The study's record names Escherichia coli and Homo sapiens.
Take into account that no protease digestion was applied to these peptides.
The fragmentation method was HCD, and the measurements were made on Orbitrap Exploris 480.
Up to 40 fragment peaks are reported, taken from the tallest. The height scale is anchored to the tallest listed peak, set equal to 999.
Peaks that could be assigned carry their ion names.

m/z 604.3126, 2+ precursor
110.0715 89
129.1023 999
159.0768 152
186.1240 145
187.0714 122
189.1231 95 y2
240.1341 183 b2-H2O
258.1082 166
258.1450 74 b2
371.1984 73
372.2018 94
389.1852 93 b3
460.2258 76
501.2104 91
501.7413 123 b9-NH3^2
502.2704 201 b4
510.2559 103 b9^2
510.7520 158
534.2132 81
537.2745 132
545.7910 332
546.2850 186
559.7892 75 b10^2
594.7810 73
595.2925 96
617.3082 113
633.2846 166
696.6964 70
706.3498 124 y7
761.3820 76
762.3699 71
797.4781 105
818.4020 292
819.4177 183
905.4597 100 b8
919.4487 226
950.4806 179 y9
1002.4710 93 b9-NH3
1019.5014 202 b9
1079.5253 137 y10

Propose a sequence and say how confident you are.
KEMIKSGMNVA
Reliability: 99%

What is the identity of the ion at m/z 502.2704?
The ion b4 gives the peak at m/z 502.2704; it corresponds to the first 4 residues (KEMI), charge 1+.

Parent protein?
Pyruvate kinase PKM (PKM, P14618, Homo sapiens), residues 62 to 72.

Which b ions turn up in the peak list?
b2, b3, b4, b8, b9 and b10.